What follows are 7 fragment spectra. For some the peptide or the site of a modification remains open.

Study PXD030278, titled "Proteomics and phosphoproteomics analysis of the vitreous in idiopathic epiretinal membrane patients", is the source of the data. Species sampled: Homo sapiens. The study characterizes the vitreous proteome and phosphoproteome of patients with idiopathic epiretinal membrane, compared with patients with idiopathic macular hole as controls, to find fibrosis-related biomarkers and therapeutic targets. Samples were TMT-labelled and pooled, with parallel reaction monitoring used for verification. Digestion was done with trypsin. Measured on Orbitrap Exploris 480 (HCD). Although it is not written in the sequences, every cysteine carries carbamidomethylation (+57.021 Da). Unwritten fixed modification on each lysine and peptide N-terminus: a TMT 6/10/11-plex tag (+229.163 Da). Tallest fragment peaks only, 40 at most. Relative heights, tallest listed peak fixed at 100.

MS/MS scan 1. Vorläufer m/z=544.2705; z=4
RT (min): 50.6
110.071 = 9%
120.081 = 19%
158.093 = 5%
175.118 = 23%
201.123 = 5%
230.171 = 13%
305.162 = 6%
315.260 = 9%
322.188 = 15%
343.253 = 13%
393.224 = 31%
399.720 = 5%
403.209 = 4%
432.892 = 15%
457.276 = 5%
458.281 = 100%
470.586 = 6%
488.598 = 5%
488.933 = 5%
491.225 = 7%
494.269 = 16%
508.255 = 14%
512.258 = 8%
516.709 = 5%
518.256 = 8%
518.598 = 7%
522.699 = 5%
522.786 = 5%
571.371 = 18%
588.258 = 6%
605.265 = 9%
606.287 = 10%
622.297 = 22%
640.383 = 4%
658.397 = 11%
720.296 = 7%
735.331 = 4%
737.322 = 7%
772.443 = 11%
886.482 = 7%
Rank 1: IDLSNNLISSIDNDAFR and a calcium ion in place of two protons (+37.947 Da), position not fixed by the fragments (prob. 90%)
Matched peaks: 120.081: immonium F; 158.093: y1-17; 175.118: y1; 201.123: internal-LS; 230.171: whole tag; 305.162: y2-17; 315.260: a1; 322.188: y2; 343.253: b1; 393.224: y3; 458.281: b2; 491.225: y4-17; 508.255: y4; 522.699: y9-18(2+); 571.371: b3; 588.258: y10(2+); 605.265: y5-17; 622.297: y5; 640.383: b4-18; 658.397: b4; 772.443: b5; 886.482: b6

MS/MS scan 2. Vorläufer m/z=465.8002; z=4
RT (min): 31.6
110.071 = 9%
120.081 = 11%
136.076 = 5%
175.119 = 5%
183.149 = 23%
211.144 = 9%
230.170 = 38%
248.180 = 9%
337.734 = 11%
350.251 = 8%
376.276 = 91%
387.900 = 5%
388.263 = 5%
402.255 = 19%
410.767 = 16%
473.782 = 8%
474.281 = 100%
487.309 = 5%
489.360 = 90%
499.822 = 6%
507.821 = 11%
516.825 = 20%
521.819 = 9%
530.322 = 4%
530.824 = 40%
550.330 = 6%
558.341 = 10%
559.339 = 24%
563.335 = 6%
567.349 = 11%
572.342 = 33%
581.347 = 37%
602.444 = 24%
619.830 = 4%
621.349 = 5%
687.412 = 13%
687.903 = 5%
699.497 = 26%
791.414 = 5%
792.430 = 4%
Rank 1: unknown

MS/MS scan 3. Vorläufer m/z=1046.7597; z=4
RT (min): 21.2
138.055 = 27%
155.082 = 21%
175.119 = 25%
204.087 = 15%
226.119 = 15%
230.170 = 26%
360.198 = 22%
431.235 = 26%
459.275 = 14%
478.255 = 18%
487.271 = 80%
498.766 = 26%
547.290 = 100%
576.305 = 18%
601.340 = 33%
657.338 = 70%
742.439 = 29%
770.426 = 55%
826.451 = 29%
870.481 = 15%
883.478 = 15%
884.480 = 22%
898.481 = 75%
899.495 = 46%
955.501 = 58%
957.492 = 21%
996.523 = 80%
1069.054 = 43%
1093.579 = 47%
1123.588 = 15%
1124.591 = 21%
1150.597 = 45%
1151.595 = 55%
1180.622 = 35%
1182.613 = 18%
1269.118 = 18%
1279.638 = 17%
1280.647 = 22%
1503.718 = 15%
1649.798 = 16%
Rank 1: AGEP(+15.99)GLQGPAGPP(+15.99)GEKGEP(+15.99)GDDGP(+15.99)SGAEGPP(+15.99)GPQGLAGQR (prob. 20%); else AGEP(+15.99)GLQGPAGP(+15.99)P(+15.99)GEKGEP(+15.99)GDDGPSGAEGPP(+15.99)GPQGLAGQR (prob. 20%)
The doubt is over which residue is modified.
Matched peaks (best match): 155.082: internal-GP; 175.119: y1; 226.119: internal-PQ; 230.170: whole tag; 360.198: y3; 431.235: y4; 459.275: a3; 487.271: b3; 498.766: y10(2+); 547.290: y11(2+); 601.340: y6; 657.338: b5; 770.426: b6; 826.451: y8; 870.481: a7; 883.478: y9; 898.481: b7; 955.501: b8; 996.523: y10; 1093.579: y11; 1123.588: b10; 1124.591: b10 13C; 1150.597: y12; 1151.595: y12 13C; 1180.622: b11; 1279.638: y13; 1280.647: y13 13C

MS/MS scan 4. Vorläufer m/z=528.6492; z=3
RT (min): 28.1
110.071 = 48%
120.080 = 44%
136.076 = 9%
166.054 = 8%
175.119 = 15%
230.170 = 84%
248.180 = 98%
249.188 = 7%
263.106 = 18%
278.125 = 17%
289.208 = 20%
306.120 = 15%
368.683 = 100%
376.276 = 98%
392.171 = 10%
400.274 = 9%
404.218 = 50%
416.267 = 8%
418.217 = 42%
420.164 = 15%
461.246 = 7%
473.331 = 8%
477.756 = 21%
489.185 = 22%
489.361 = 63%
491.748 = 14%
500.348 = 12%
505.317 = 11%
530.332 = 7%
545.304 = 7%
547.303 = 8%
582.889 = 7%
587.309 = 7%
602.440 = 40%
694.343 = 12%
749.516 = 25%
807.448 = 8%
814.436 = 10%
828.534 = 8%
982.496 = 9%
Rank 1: QGHN(-17.03)SVFLIK (prob. 30%); else Q(-17.03)GHNSVFLIK (prob. 20%)
The doubt is over which residue is modified.
Matched peaks (best match): 110.071: immonium H; 120.080: immonium F; 230.170: whole tag; 368.683: b5(2+); 376.276: y1; 418.217: b6(2+); 489.361: y2; 491.748: b7(2+); 602.440: y3; 749.516: y4; 982.496: b7

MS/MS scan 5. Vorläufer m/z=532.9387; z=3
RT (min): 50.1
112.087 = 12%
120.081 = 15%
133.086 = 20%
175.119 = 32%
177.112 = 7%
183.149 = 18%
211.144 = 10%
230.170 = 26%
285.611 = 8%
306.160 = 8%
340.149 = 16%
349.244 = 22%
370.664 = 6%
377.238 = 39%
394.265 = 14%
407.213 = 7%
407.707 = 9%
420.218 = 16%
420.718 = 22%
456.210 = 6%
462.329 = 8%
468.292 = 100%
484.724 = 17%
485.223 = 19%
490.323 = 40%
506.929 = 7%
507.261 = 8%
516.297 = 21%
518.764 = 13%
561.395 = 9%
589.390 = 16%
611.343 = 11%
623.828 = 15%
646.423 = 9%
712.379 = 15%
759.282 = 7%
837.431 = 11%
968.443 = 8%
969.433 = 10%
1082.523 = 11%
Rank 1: FLVGPDGIPIMR plus an iron(III) ion in place of three protons (+52.911 Da), site not determined (prob. 90%)
Matched peaks: 112.087: immonium R-17; 120.081: immonium F; 175.119: y1; 230.170: whole tag; 306.160: y2; 349.244: a1; 377.238: b1; 462.329: a2; 490.323: b2; 516.297: y4; 561.395: a3; 589.390: b3; 646.423: b4; 968.443: b7

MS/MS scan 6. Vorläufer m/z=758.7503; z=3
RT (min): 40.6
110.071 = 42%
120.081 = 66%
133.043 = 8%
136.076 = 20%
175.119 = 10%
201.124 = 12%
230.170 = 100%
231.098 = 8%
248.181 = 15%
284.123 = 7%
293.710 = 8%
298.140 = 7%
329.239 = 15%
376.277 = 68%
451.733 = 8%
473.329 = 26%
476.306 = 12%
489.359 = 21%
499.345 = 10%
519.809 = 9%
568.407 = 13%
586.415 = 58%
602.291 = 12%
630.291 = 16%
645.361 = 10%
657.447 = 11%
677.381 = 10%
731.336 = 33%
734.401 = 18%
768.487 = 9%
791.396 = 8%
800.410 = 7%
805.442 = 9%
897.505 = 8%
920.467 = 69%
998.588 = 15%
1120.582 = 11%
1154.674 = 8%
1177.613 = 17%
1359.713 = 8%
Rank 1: VFSNGADLSGVTEE(-18.01)APLK (prob. 40%); else VFSNGADLSGVT(-18.01)EEAPLK (prob. 30%); else VFSNGADLSGVTE(-18.01)EAPLK (prob. 15%)
The doubt is over which residue is modified.
Matched peaks (best match): 120.081: immonium F; 201.124: internal-LS; 230.170: whole tag; 231.098: internal-TE; 293.710: y3(2+); 329.239: b1; 376.277: y1; 476.306: b2; 489.359: y2; 586.415: y3; 657.447: y4; 677.381: b4; 734.401: b5; 768.487: y5; 805.442: b6; 920.467: b7; 998.588: y7; 1120.582: b9; 1154.674: y9; 1177.613: b10; 1359.713: b12-18

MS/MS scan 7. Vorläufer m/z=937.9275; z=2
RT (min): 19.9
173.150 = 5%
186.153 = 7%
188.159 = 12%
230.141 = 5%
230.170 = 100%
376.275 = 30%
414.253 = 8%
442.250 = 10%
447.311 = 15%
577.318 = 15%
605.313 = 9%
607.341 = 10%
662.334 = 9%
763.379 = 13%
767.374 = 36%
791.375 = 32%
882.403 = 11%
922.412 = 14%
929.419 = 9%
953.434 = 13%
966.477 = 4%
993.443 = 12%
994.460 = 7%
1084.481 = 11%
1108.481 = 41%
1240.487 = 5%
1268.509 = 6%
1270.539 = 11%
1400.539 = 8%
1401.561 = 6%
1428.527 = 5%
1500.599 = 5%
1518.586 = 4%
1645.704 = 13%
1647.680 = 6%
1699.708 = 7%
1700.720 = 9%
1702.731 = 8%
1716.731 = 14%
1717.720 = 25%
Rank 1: ET(-18.01)YGEMADCCAK (prob. 50%); else E(-18.01)TYGEMADCCAK (prob. 40%)
The doubt is over which residue is modified.
Matched peaks (best match): 230.170: whole tag; 376.275: y1; 414.253: a2; 442.250: b2; 447.311: y2; 577.318: a3; 605.313: b3; 607.341: y3; 662.334: b4; 763.379: a5; 767.374: y4; 791.375: b5; 882.403: y5; 922.412: b6; 929.419: precursor-17(2+); 953.434: y6; 993.443: b7; 1084.481: y7; 1108.481: b8; 1268.509: b9; 1270.539: y9; 1400.539: a10; 1428.527: b10